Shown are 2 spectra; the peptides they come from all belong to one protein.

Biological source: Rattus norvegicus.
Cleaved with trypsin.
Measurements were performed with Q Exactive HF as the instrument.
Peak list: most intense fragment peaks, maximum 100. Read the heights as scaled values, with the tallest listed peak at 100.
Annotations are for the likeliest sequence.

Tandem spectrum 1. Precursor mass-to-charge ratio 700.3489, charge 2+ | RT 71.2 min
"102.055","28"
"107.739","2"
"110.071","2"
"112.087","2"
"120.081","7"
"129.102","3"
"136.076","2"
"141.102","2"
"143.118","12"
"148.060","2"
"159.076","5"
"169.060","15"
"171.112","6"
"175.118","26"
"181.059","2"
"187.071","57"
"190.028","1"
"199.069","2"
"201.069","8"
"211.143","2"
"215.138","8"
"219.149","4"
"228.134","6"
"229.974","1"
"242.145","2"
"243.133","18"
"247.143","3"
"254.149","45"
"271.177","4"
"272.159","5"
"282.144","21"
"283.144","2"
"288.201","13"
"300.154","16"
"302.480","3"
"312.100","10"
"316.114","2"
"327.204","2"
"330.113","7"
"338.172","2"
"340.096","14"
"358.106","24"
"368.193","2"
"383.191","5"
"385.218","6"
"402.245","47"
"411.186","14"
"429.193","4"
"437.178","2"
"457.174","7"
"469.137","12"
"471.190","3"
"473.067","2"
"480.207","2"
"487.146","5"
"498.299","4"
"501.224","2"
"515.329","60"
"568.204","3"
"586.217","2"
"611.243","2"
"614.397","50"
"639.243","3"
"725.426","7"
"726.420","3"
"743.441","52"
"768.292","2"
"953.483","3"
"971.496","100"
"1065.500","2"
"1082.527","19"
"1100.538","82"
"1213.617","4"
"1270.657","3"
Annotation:
175.12: y1 +R
288.20: y2 +L
402.25: y3 +N
515.33: y4 +I
614.40: y5 +V
743.44: y6 +E
971.50: y7 +C[Nethylmaleimide]
1100.54: y8 +E
1213.62: y9 +I
187.07: b2 +EG
300.15: b3 +I
429.19: b4 +E
271.18: y2-NH3
385.22: y3-NH3
498.30: y4-NH3
725.43: y6-H2O
726.42: y6-NH3
953.48: y7-H2O
1082.53: y8-H2O
169.06: b2-H2O
282.14: b3-H2O
411.19: b4-H2O
639.24: b5-H2O
768.29: b6-H2O
102.06: a1
159.08: a2
272.16: a3
143.12: internal GI-CO
171.11: internal GI
215.14: internal IE-CO
228.13: internal IN
243.13: internal IE
327.20: internal VIN
330.11: internal EC[Nethylmaleimide]-CO
340.10: internal EC[Nethylmaleimide]-H2O
358.11: internal EC[Nethylmaleimide]
457.17: internal C[Nethylmaleimide]EV
469.14: internal EC[Nethylmaleimide]E-H2O
471.19: internal IEC[Nethylmaleimide]
487.15: internal EC[Nethylmaleimide]E
586.22: internal EC[Nethylmaleimide]EV
112.09: Imm-R-NH3
Candidates:
1) EGIEC[Nethylmaleimide]EVINLR	very high, 99%

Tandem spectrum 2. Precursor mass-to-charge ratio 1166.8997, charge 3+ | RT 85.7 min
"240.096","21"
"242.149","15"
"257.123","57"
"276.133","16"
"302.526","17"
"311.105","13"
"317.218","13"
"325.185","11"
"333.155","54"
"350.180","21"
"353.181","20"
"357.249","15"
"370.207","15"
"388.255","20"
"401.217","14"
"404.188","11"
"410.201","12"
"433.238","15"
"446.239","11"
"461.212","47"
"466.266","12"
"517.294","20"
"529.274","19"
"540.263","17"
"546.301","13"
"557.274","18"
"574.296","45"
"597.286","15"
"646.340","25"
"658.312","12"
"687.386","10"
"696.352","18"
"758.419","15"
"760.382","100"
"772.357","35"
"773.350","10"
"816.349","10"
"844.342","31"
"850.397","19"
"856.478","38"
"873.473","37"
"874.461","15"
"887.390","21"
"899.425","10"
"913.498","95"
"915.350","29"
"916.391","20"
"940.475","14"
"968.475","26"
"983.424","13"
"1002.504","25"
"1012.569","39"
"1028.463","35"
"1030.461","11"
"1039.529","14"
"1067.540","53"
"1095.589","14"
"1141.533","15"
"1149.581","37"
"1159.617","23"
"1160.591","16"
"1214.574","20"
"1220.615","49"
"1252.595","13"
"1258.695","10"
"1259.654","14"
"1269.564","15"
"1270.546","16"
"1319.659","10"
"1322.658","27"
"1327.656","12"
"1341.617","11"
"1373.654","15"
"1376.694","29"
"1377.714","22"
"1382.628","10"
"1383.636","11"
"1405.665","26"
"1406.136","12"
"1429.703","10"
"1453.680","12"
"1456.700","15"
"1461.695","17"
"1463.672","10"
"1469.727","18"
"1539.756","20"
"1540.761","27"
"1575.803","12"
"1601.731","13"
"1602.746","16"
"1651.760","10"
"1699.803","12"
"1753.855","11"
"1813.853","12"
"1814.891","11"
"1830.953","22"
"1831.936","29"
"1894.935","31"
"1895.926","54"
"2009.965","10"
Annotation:
433.24: y4
760.38: y7 +PTE
873.47: y8 +L
1002.50: y9 +E
1149.58: y10 +F
1220.62: y11 +A
1319.66: y12 +V
1376.69: y13 +G
1539.76: y14 +Y
658.31: b6
772.36: b7 +N
968.48: b9 +PV
1067.54: b10 +V
1214.57: b11 +M[Oxidation]
1327.66: b12 +L
1456.70: b13 +E
1699.80: b15 +NE
850.40: b15 2+
940.48: a9
1540.76: y14 isotope
Candidates:
1) SAIRDDNPVVM[Oxidation]LENELM[Oxidation]YGVAFELPTEAQSK	very high, 99%

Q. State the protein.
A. Pyruvate dehydrogenase E1 component subunit beta, mitochondrial (Pdhb, P49432).

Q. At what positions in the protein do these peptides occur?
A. SAIRDDNPVVMLENELMYGVAFELPTEAQSK (189-219), EGIECEVINLR (259-269).

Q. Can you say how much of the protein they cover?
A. That is 42 of 359 residues, so 12%.